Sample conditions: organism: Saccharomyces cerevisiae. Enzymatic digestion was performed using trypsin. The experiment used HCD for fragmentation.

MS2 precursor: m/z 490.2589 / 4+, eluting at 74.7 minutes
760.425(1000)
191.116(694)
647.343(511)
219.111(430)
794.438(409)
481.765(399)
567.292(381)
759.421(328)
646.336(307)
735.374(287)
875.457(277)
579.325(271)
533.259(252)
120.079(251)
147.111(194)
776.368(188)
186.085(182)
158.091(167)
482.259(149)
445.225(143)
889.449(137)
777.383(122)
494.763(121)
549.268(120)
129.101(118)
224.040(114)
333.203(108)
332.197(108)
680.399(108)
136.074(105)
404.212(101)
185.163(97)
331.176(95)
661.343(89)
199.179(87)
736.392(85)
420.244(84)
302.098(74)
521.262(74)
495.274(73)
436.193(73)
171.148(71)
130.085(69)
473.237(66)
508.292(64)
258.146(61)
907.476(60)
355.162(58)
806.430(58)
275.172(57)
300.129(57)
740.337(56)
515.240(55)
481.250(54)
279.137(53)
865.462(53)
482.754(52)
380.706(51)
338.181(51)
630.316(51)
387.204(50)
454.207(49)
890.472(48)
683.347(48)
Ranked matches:
1. EKHFSEIVVIDSHVYR	90%
Modifications: none
Formula: C89H136N24O26
Monoisotopic mass: 1957.0058 Da
Precursor error: +0.4 ppm
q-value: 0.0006
Neutral mass: 1957.006 Da
Stretches of unproven order: E1-K2, H3-V8, S12-V14, Y15-R16
Peak annotations:
760.425(1000) [?]
191.116(694) [?]
647.343(511) [?]
219.111(430) [?]
794.438(409) [?]
481.765(399) [?]
567.292(381) [?]
759.421(328) [?]
646.336(307) [?]
735.374(287) [?]
875.457(277) [?]
579.325(271) [?]
533.259(252) [?]
120.079(251) [imm(F)]
147.111(194) [?]
776.368(188) [y6]
186.085(182) [?]
158.091(167) [y1-NH3]
482.259(149) [?]
445.225(143) [y7++]
889.449(137) [y7]
777.383(122) [?]
494.763(121) [y8++]
549.268(120) [?]
129.101(118) [?]
224.040(114) [?]
333.203(108) [?]
332.197(108) [?]
680.399(108) [?]
136.074(105) [imm(Y)]
404.212(101) [?]
185.163(97) [?]
331.176(95) [y5++]
661.343(89) [y5]
199.179(87) [?]
736.392(85) [?]
420.244(84) [?]
302.098(74) [?]
521.262(74) [?]
495.274(73) [?]
436.193(73) [?]
171.148(71) [?]
130.085(69) [?]
473.237(66) [?]
508.292(64) [?]
258.146(61) [b2]
907.476(60) [?]
355.162(58) [?]
806.430(58) [?]
275.172(57) [?]
300.129(57) [?]
740.337(56) [b6-H2O]
515.240(55) [?]
481.250(54) [?]
279.137(53) [?]
865.462(53) [?]
482.754(52) [?]
380.706(51) [?]
338.181(51) [y2]
630.316(51) [?]
387.204(50) [?]
454.207(49) [?]
890.472(48) [?]
683.347(48) [?]